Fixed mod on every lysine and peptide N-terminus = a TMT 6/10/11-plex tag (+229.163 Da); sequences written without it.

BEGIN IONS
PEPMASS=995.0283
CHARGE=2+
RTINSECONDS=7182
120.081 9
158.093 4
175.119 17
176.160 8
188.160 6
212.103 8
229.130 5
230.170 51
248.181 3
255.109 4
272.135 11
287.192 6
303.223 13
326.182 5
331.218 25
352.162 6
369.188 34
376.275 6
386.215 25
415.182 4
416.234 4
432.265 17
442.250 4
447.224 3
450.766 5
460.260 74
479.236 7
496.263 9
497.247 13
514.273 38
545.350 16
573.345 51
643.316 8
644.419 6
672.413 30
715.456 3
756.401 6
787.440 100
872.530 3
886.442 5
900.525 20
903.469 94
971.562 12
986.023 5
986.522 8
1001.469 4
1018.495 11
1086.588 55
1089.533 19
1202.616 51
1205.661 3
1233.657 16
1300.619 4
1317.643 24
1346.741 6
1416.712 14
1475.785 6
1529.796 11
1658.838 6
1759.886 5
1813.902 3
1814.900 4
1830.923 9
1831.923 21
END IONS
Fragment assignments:
- 175.119: y(1) +R
- 386.215: y(3) +PN
- 514.273: y(4) +Q
- 643.316: y(5) +E
- 756.401: y(6) +I
- 903.469: y(7) +F
- 1018.495: y(8) +D
- 1089.533: y(9) +A
- 1202.616: y(10) +I
- 1317.643: y(11) +D
- 1416.712: y(12) +V
- 1529.796: y(13) +L
- 1658.838: y(14) +E
- 331.218: b(1) +T
- 460.260: b(2) +E
- 573.345: b(3) +L
- 672.413: b(4) +V
- 787.440: b(5) +D
- 900.525: b(6) +I
- 971.562: b(7) +A
- 1086.588: b(8) +D
- 1233.657: b(9) +F
- 1346.741: b(10) +I
- 1475.785: b(11) +E
- 158.093: y(1)-NH3
- 272.135: y(2)-NH3
- 369.188: y(3)-NH3
- 496.263: y(4)-H2O
- 497.247: y(4)-NH3
- 886.442: y(7)-NH3
- 1001.469: y(8)-NH3
- 1300.619: y(11)-NH3
- 442.250: b(2)-H2O
- 303.223: a(1)
- 432.265: a(2)
- 545.350: a(3)
- 644.419: a(4)
- 872.530: a(6)
- 1205.661: a(9)
- 986.023: parent-H2O++
- 986.522: parent-NH3++
- 212.103: int(PN)
- 415.182: int(DIAD)
- 447.224: int(IADF)
- 120.081: imm F
- 230.170: whole tag
Leading candidate: TELVDIADFIEQPNR [high, 99%]
Modified residues: only the fixed ones; Formula: C85[13C]4H142N21[15N]O29; Calculated mass: 1988.0418 Da; Error: +0.1 ppm; Explained intensity: 90%; Observed mass: 1988.042 Da

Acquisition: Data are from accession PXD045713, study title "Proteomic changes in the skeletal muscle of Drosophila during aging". The sample material stems from Drosophila melanogaster. Conditions of this sample: run type: fraction series; strain: w1118; material: thorax (skeletal muscle), male; mixed conditions: age 1 week and 8 weeks; fraction: 15. The digest was prepared with trypsin. How were the spectra acquired? On Orbitrap Fusion, using HCD.